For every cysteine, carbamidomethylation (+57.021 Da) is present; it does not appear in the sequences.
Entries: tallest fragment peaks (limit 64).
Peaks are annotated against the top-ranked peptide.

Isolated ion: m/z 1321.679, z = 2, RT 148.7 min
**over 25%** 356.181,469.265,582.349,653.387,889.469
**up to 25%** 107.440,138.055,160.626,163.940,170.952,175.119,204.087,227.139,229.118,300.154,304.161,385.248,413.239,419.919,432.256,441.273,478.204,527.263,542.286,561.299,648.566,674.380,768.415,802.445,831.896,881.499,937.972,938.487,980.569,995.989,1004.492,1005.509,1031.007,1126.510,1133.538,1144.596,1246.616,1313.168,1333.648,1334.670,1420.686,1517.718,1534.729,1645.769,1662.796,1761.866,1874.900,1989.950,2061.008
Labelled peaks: 175.119 y1 +R | 304.161 y2 +E | 432.256 y3 +K | 561.299 y4 +E | 674.380 y5 +I | 802.445 y6 +Q | 889.469 y7 +S | 1004.492 y8 +D | 1133.538 y9 +E | 1246.616 y10 +L | 1333.648 y11 +S | 1420.686 y12 +S | 1534.729 y13 +N | 1662.796 y14 +Q | 831.896 y14(2+) | 1761.866 y15 +V | 937.972 y16(2+) +I | 1989.950 y17 +D | 2061.008 y18 +A | 1031.007 y18(2+) | 227.139 b2 +[+27.9949]-VV | 356.181 b3 +E | 469.265 b4 +L | 582.349 b5 +L | 653.387 b6 +A | 768.415 b7 +D | 881.499 b8 +I | 980.569 b9 +V | 1517.718 y13-NH3 | 1645.769 y14-NH3 | 441.273 a4 | 1313.168 prec-NH3(2+) | 229.118 int. VE | 300.154 int. LAD | 413.239 int. LLAD
Best match: [+27.9949]-VVELLADIVQNSSLEDSQIEKER (prob. 0.90)
Calculated mass: 2641.3447 Da | Cleavages seen: 21 of 22 | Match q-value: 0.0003 | Observed mass: 2641.343 Da | Stretches of unproven order: V1-V2

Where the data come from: The sample was prepared from Mus musculus. Digested with trypsin.